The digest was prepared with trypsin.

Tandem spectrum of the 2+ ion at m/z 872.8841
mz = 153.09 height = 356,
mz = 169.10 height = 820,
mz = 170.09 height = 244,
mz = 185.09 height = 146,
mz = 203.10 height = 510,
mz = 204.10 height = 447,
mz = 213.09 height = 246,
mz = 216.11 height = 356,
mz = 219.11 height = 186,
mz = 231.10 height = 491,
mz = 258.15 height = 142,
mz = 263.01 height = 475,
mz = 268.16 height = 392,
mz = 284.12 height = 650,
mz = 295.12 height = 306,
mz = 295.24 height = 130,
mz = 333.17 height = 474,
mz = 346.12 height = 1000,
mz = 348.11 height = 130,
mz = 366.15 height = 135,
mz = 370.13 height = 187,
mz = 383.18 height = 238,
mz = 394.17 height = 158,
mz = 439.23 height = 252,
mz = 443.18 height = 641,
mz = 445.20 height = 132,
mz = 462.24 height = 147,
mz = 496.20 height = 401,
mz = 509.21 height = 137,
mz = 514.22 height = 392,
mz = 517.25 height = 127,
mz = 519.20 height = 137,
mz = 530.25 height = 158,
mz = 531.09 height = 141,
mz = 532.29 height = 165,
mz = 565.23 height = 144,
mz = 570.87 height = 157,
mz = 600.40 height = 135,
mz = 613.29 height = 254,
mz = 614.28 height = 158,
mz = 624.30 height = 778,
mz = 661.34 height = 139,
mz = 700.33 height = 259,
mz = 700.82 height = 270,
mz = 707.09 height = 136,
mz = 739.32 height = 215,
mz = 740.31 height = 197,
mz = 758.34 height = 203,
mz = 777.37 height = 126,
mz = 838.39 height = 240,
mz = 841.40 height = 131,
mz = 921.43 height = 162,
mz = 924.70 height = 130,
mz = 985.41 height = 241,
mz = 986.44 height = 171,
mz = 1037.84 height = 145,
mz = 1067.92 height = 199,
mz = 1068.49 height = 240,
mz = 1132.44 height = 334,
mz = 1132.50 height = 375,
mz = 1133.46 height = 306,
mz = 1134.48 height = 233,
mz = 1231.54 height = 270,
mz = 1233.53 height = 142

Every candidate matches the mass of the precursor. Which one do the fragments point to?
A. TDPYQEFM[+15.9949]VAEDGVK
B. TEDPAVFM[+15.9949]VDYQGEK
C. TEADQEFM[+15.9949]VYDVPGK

B

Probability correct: 0.99
Peak labels: 346.12 (b3+), 624.30 (y5+), 443.18 (b4+), 203.10 (a2+), 231.10 (b2+), 333.17 (y3+), 496.20 (b5-H2O+), 268.16 (int(PAV)), 514.22 (b5+), 1132.50 (y9+), 700.33 (y12++), 613.29 (b6+), 213.09 (b2-H2O+), 985.41 (y8+), 838.39 (y7+), 1068.49 (y9-CH4SO+), 739.32 (y6+), 921.43 (y8-CH4SO+), 258.15 (y2-H2O+), 509.21 (int(FM[+15.9949]VD))